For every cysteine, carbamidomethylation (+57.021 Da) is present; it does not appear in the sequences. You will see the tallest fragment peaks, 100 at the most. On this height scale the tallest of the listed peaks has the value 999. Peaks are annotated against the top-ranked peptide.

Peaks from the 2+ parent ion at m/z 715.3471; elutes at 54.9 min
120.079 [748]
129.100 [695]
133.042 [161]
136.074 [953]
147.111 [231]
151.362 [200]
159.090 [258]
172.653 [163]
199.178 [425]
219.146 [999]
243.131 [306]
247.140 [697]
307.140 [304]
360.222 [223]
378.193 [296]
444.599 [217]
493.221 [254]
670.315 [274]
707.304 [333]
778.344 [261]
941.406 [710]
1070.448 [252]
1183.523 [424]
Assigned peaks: [(147.111, "y1"), (378.193, "y4"), (493.221, "y5"), (707.304, "y7"), (778.344, "y8"), (941.406, "y9"), (1070.448, "y10"), (1183.523, "y11"), (247.140, "b2"), (360.222, "b3"), (129.100, "y1-H2O"), (219.146, "a2"), (243.131, "internal LE"), (120.079, "immonium F"), (136.074, "immonium Y")]
Sequence: VFLEYADVDGSSK (almost certain)
Mods: none
Share of listed intensity explained: 79%
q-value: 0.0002
Order taken from the database: V1-F2, D7-V8, G10-S12

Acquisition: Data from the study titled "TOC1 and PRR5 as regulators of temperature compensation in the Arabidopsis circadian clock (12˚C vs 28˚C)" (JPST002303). The specimen is from Arabidopsis thaliana. The protein sample was treated with trypsin for digestion. For these measurements the instrument was Orbitrap Exploris 480 and fragmentation was done by HCD.